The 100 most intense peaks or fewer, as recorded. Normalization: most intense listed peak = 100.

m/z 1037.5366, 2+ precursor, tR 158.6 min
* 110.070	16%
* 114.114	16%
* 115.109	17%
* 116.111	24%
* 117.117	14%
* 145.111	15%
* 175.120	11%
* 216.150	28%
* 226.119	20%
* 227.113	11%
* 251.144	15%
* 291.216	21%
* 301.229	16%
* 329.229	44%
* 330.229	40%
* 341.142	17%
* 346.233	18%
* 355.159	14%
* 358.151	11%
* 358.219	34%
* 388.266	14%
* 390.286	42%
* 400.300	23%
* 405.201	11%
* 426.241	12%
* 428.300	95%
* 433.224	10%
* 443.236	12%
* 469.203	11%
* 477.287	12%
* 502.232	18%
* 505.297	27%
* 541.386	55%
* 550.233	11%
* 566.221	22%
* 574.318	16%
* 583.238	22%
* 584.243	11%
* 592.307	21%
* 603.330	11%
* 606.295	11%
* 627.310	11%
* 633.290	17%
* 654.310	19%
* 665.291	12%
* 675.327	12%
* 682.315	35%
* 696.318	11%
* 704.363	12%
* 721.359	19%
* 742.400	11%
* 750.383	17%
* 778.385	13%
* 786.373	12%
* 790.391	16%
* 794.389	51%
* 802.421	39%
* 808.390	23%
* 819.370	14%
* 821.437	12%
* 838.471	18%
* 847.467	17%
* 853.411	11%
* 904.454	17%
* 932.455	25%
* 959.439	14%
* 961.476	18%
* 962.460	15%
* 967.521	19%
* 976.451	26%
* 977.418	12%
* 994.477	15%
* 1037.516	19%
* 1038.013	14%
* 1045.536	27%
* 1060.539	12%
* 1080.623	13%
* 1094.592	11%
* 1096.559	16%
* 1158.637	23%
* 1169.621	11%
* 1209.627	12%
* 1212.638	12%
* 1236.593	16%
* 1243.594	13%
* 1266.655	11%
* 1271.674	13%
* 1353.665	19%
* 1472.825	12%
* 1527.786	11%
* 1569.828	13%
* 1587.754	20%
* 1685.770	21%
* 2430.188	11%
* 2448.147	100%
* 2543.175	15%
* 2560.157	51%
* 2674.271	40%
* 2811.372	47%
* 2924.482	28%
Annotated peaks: 291.216 (y1) | 390.286 (y2) | 838.471 (y6) | 967.521 (y7) | 1080.623 (y8) | 358.219 (b3) | 505.297 (b4) | 721.359 (b6) | 808.390 (b7) | 994.477 (b8) | 1236.593 (b10) | 821.437 (y6-NH3) | 574.318 (b5-H2O) | 790.391 (b7-H2O) | 976.451 (b8-H2O) | 114.114 (tag reporter) | 115.109 (tag reporter) | 116.111 (tag reporter) | 117.117 (tag reporter)
Candidate peptides:
  [+144.1021]-GGVFSESWLEGYLDVK[+144.1021], probability 99%
Modified residues: an iTRAQ 4-plex tag on the N-terminus and an iTRAQ 4-plex tag on K16
Molecular formula: C91[13C]6H144N20[15N]2O28
Intensity explained: 19%
Source protein: Glutamine synthetase (glnA, P07804)
Position in protein: 431-446
Species: Acidithiobacillus ferrooxidans

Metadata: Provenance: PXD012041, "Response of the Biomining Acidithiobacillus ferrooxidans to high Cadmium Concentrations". The sample was sourced from Acidithiobacillus ferrooxidans ATCC 53993. Conditions of this sample: strain: ATCC 53993; material: cells; itraq mix: control (114), adapted to 100 mM CdSO4 (115), 60 min shock in 75 mM CdSO4 (116). Digested with trypsin. Source instrument: TripleTOF 5600.